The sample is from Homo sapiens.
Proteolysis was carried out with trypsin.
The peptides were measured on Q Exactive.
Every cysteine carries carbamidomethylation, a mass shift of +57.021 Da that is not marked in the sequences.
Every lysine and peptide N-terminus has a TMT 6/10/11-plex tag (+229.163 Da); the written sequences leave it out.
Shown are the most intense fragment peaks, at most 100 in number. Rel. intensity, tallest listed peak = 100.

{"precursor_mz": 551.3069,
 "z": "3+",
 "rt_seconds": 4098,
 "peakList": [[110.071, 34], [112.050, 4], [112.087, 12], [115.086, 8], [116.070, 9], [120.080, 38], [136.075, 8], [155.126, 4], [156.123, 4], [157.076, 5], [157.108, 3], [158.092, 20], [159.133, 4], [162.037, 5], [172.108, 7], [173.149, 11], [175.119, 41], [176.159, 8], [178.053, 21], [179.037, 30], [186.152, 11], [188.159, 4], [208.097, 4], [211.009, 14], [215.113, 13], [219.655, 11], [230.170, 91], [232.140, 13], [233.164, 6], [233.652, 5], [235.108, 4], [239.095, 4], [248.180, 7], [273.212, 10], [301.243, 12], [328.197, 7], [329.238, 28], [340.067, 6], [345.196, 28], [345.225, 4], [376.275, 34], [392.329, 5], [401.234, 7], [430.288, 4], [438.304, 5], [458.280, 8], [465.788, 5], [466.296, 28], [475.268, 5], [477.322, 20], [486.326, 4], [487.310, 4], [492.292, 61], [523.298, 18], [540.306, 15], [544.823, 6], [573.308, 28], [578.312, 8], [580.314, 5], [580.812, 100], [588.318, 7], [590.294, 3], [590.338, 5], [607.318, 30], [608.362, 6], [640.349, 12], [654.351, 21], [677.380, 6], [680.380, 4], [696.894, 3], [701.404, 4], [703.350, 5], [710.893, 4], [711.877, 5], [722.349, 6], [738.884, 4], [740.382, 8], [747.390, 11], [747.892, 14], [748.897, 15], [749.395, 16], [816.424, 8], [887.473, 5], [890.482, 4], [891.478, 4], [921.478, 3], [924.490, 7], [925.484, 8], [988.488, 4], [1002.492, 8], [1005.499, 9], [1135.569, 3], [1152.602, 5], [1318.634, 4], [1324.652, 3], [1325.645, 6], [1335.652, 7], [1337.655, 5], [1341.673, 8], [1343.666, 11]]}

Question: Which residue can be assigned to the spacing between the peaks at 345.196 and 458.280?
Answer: Difference 113.084, in line with leucine or isoleucine (L/I) (residue mass 113.084).

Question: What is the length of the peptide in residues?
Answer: 10 residues.

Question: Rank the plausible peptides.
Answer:
1) DLDKDDFLGR, 99%

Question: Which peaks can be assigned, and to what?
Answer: b6++ at 580.812; intact tag at 230.170; y4+ at 492.292; y1+ at 175.119; imm(F) at 120.080; y5+ at 607.318; b3+ at 573.308; b1+ at 345.196; b7++ at 654.351; y1-NH3+ at 158.092; b5++ at 523.298; y7++ at 540.306; y2-NH3+ at 215.113; y2+ at 232.140; imm(R-NH3) at 112.087; b2+ at 458.280; internal DKD at 588.318; y3-NH3+ at 328.197; y6+ at 722.349; b4++ at 465.788; y4-NH3+ at 475.268; a2+ at 430.288; y3+ at 345.225; internal LDKD at 701.404; b8++ at 710.893; y1-H2O+ at 157.108; y5-NH3+ at 590.294

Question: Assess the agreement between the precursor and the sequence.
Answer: Expected m/z 551.3067; deviation +0.4 ppm.

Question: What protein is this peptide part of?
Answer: Extended synaptotagmin-1 (ESYT1, Q9BSJ8), residues 724 to 733.